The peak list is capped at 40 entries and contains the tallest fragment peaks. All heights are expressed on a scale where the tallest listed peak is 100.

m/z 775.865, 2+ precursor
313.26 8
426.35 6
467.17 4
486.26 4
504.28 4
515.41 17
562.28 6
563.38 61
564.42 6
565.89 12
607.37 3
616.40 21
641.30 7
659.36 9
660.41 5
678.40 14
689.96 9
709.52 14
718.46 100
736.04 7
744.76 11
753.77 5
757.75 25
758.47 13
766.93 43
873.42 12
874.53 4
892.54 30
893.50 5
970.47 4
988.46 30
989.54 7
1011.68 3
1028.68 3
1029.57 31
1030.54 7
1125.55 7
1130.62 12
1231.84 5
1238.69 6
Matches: {"DGFTTHDVDHIAGR[Label:13C(6)15N(4)]": "confident, 99%"}
Chemical formula: C59[13C]6H97N17[15N]4O23
Monoisotopic mass: 1549.7149 Da
Share of listed intensity explained: 84%
Bonds covered: 10 of 13
Species: Staphylococcus aureus
Neutral mass: 1549.715 Da
Assignments:
ion	m/z
y3	313.26
y4	426.35
b5-H2O	504.28
y9++	515.41
y5	563.38
y5 isotope	564.42
y10++	565.89
y11-H2O++	607.37
y11++	616.40
b6-H2O	641.30
b6	659.36
y6	678.40
y12++	689.96
y13-H2O++	709.52
y13++	718.46
precursor-H2O++	766.93
b8	873.42
y8	892.54
y8 isotope	893.50
b9-H2O	970.47
b9	988.46
b9 isotope	989.54
y9-H2O	1011.68
y9	1029.57
y9 isotope	1030.54
b10	1125.55
y10	1130.62
b11	1238.69

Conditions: Source species: Staphylococcus aureus subsp. aureus str. Newman. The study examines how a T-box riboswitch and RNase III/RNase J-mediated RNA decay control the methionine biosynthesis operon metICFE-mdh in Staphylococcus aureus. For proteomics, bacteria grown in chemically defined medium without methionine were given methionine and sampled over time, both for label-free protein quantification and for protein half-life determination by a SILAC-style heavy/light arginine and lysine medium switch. Recorded for this sample: strain: Newman; material: cells; medium: chemically defined medium without methionine; treatment: methionine addition after methionine deprivation; dose: 10 mM methionine. The proteins had been digested by trypsin. MS2 resolution: low (0.5 m/z tolerance).